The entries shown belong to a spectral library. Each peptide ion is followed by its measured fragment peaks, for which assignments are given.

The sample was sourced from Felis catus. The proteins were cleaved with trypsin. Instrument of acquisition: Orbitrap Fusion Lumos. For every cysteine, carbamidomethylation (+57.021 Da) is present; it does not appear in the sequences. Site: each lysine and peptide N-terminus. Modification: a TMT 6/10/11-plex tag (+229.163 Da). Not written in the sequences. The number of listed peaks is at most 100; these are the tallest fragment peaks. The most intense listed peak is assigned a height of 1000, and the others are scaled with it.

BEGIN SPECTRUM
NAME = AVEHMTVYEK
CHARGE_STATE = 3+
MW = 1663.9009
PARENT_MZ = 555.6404
Peak m/z	Intensity	annotation
100.11	21
102.05	18	imm E
104.05	97	imm M
110.07	395	imm H
136.08	88	imm Y
141.10	21
169.10	26
173.13	54	int. TV-CO
175.12	44
176.16	18
178.24	30
201.12	25	int. TV
205.10	18	int. MT-CO
215.08	45	int. MT-H2O
230.17	304	tag ion
232.14	22
233.09	25	int. MT
248.18	64
269.11	19	int. HM
272.17	103
273.21	24	a(1)
286.16	22
301.21	62	b(1)
310.69	23
314.15	20	int. MTV-H2O
319.69	89
324.69	39	b(4)-H2O²⁺
329.24	20
332.16	21	int. MTV
333.19	37
333.69	1000	b(4)²⁺
343.25	40
358.23	36
359.21	21
376.28	418	y(1)
385.21	50
399.21	193	b(5)²⁺
400.27	107	b(2)
426.73	61
427.72	131
431.73	20
433.30	24
435.74	49
440.23	25
440.73	651	b(6)-H2O²⁺
442.32	52
449.74	274	b(6)²⁺
456.34	135
463.26	18
473.33	31
476.27	129
485.27	20
487.31	47	y(2)-H2O
489.36	36
490.26	120	b(7)-H2O²⁺
499.27	61	b(7)²⁺
501.32	62	a(3)
505.32	334	y(2)
523.34	289
527.41	41
528.31	36
529.32	776	b(3)
534.30	19
546.30	18
549.64	127	prec-H2O³⁺
571.36	18
590.41	22
610.38	21
638.38	65	a(4)
650.37	19	y(3)-H2O
651.85	21
666.38	501	b(4)
668.38	809	y(3)
687.46	21
688.39	22
700.41	21
701.41	39
745.39	30
748.42	59
751.42	18
753.47	47
754.89	23
767.45	345	y(4)
783.94	45
797.42	33	b(5)
837.40	26
838.40	60
839.42	22
850.48	29	y(5)-H2O
864.48	28
868.50	399	y(5)
878.48	27
880.45	28	b(6)-H2O
891.57	21
898.47	33	b(6)
941.46	19
952.47	25
952.56	61
953.56	61
999.53	95	y(6)
END SPECTRUM
Match confidence: 99%

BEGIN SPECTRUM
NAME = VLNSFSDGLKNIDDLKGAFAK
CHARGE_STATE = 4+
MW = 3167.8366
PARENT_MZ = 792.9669
Peak m/z	Intensity	annotation
100.46	43
102.05	55
110.07	614
116.14	46
120.08	153	imm F
132.45	61
132.85	55
133.04	124
134.02	62
136.08	256
159.77	71
169.10	69
171.11	70
175.12	174
178.24	169
197.13	81
198.18	76
211.68	70
218.64	69
222.20	83
229.34	74
230.17	579	tag ion
248.18	531
257.09	97
296.02	79
310.71	93
329.24	195	b(1)
335.51	102
376.28	222	y(1)
442.32	130	b(2)
447.31	127	y(2)
541.29	152
545.35	229
556.36	92	b(3)
557.97	168
594.38	113	y(3)
596.90	645	y(7)²⁺
632.30	156
654.41	192	y(8)²⁺
691.70	111
699.37	90
699.88	110
703.38	175
708.38	127
711.92	130	y(9)²⁺
713.37	193
721.88	174
722.38	195
722.44	168	y(5)
726.45	741	y(14)³⁺
731.37	116
743.45	146
744.46	165
756.89	336
767.43	107
767.93	154
778.93	103
781.96	128
785.21	94
788.42	335
788.66	122
806.42	605
806.93	678
816.48	119	b(16)³⁺
817.48	160	b(11)²⁺
825.49	112	y(11)²⁺
862.97	431
863.47	558
872.51	142
875.11	108
877.50	88	b(6)
909.51	93
927.51	115
931.52	307	b(13)²⁺
932.00	224
989.04	310	b(14)²⁺
992.53	436	b(7)
998.57	103
1004.25	1000
1010.10	216
1078.56	412
1305.68	200
1342.75	119
1426.79	284
1568.82	103
END SPECTRUM
Match confidence: 99%

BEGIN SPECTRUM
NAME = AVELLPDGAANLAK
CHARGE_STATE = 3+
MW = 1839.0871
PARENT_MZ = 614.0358
Peak m/z	Intensity	annotation
101.07	61
101.53	20
102.05	58	imm E
103.16	19
104.05	56
110.07	168
115.10	22
120.08	236
121.48	24
122.73	26
123.52	24
134.98	26
136.08	65
138.19	33
142.12	26
151.47	28
175.12	33
178.24	73
185.09	38	int. PD-CO
186.09	47	int. AN
187.14	35
213.09	108	int. PD
229.27	33
230.17	254	tag ion
244.09	33	int. DGA
247.13	81
248.18	345
270.11	353	int. PDG
295.14	54
301.21	43	b(1)
313.15	100
324.13	34
341.14	133	int. PDGA
343.25	39
362.47	41
372.22	39
376.28	531	y(1)
378.17	41
378.24	48
412.18	43
433.27	39
433.30	63
438.99	43
441.02	34
446.31	51
447.31	1000	y(2)
450.26	64
477.32	78
489.36	118
490.32	73
506.28	70
526.22	49	int. PDGAAN
529.32	348	b(3)
543.28	49
560.40	232	y(3)
575.30	60
593.31	96
600.35	44
608.63	43
619.38	41
622.32	51
632.86	40
636.35	59
636.43	108
638.76	38
642.40	792	b(4)
648.35	239
661.44	52
664.35	131
671.39	70
674.44	242	y(4)
677.36	48
685.87	39
686.36	126
688.38	39
697.40	66
720.39	46
728.44	52
742.43	105
743.43	114
745.47	136	y(5)
747.42	67
755.48	941	b(5)
759.89	189
793.39	127
801.41	54
820.37	43
821.48	44
825.69	45
842.50	56
849.47	72
948.47	71
956.54	50
988.56	49	y(8)
1024.59	61	b(8)
1047.53	46
1681.10	43
END SPECTRUM
Match confidence: 99%